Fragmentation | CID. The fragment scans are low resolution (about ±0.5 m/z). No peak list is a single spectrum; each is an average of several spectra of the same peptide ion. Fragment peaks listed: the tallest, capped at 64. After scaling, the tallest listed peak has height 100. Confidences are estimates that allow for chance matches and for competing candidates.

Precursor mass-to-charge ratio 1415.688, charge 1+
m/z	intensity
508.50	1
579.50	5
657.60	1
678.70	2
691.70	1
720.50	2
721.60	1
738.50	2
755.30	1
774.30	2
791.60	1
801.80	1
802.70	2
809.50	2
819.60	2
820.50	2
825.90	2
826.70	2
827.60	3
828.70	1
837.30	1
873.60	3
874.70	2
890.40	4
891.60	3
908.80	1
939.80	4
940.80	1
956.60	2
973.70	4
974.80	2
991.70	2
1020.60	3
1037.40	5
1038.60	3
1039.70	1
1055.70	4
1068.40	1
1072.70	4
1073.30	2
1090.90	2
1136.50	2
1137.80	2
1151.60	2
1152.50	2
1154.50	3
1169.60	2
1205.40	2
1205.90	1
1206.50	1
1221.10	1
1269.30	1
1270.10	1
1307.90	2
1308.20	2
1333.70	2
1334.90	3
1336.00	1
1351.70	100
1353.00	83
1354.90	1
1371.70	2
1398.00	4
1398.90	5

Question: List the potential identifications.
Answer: TVM(+15.99)ENFVAFVDK
Confidence: 99%
Next best: -

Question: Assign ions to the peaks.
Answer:
| m/z | ion |
|---|---|
| 720.50 | b(6)-H2O |
| 721.60 | b(6)-H2O+i |

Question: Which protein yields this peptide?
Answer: Albumin (ALB, P02769), residues 569 to 580.